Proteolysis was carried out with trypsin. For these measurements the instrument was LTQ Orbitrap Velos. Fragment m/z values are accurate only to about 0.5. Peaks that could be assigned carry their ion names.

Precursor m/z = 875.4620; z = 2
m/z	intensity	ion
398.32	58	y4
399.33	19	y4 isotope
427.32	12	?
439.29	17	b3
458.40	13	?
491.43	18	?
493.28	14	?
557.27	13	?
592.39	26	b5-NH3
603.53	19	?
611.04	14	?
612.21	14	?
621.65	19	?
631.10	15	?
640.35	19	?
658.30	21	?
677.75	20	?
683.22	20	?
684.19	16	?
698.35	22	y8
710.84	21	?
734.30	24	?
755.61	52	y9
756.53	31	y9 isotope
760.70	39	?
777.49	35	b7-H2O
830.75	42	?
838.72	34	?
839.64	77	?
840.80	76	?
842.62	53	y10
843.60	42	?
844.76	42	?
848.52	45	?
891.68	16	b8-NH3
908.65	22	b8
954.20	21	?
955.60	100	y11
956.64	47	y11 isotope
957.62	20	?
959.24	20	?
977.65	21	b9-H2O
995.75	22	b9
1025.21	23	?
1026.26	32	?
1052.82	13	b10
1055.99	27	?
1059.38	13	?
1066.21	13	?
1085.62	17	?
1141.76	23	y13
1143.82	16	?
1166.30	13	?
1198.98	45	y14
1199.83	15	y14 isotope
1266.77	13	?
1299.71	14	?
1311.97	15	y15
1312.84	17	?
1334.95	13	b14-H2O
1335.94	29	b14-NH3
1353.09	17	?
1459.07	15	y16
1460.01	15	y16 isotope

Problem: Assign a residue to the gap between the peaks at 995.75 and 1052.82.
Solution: The residue matching the gap of 57.07 is glycine (G), residue mass 57.02.

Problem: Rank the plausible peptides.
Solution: QYFIGSVLSGGGSVPGPK
ID confidence: almost certain, 99%

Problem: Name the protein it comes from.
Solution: Uncharacterized protein (POPTR_009G153900v4, A0ACC0SIJ8, Populus trichocarpa), residues 70 to 87; number of other genes with the same peptide: 4.

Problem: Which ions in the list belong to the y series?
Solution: y4, y8, y9, y10, y11, y13, y14, y15 and y16.

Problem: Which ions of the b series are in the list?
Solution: b3, b8, b9 and b10.